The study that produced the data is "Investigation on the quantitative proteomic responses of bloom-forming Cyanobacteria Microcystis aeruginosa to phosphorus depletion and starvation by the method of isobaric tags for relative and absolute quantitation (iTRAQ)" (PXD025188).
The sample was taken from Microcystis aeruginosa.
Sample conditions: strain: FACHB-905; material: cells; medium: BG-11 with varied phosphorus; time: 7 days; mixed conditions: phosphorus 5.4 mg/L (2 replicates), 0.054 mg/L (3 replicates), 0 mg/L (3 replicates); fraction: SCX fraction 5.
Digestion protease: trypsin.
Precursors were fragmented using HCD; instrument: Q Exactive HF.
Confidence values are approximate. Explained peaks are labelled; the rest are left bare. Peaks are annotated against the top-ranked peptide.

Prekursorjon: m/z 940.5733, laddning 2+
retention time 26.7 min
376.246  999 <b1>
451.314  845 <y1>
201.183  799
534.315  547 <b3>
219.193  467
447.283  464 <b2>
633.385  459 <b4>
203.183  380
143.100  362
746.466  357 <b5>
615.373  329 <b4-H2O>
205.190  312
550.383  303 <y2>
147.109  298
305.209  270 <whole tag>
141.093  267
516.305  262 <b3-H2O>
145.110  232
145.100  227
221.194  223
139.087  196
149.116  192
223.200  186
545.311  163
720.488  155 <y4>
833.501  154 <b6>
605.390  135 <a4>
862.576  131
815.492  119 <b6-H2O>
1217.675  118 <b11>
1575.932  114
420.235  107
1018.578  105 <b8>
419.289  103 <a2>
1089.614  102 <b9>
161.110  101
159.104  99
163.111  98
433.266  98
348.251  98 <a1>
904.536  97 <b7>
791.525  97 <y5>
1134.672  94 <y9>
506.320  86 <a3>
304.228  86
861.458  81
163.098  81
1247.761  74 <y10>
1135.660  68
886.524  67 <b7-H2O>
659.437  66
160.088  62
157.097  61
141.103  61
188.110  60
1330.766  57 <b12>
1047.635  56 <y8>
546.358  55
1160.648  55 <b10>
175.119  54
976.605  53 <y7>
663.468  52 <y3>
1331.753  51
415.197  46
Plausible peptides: {"[iTRAQ8plex]-AASVISANAAGIVK[iTRAQ8plex]": 0.99}
PTMs: an iTRAQ 8-plex tag on the N-terminus and an iTRAQ 8-plex tag on K14 | Elemental formula: C69[13C]14H146N22[15N]2O24 | Calculated mass: 1879.1352 Da | Mass error: -1.7 ppm | Intensity explained: 53% | Bonds covered: 13 of 13 | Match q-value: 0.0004 | Observed mass: 1879.132 Da | Stretches of unproven order: none